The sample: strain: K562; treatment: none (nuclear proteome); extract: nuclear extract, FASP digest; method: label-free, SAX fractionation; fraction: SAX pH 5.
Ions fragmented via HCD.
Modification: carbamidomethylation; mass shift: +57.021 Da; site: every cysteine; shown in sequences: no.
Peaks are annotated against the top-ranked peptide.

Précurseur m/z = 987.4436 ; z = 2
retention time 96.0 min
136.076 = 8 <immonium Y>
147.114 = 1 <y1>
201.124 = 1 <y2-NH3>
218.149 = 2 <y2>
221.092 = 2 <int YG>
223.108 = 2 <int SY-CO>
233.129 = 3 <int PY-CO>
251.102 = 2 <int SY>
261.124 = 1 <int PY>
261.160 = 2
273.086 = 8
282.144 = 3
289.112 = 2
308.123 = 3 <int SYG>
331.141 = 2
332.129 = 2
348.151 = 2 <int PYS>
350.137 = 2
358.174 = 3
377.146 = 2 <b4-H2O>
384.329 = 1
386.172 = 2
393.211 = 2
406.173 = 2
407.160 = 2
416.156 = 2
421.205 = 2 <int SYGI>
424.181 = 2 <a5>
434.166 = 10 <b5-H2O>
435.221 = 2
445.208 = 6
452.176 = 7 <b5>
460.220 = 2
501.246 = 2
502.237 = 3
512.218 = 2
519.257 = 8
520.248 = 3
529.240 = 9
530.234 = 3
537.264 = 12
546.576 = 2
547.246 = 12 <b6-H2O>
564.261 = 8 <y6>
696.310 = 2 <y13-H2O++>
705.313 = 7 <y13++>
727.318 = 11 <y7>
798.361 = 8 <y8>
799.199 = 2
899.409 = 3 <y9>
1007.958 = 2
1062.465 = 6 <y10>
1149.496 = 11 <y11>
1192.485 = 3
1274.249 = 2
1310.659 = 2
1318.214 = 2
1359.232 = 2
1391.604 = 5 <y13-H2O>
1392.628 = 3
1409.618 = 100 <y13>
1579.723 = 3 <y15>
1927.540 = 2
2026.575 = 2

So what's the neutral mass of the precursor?
Applying (m/z − 1.00728) × 2 yields 1972.873 Da.

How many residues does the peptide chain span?
19 amino acid residues.

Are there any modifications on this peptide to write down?
The answer is no.

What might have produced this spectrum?
GSSYGIPYSYTAYGSSDAK [almost certain]

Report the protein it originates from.
PAX3- and PAX7-binding protein 1 (PAXBP1, Q9Y5B6), residues 348 to 366.

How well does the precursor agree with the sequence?
A theoretical m/z of 987.4418 puts the error at +1.8 ppm.

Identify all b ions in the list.
b5.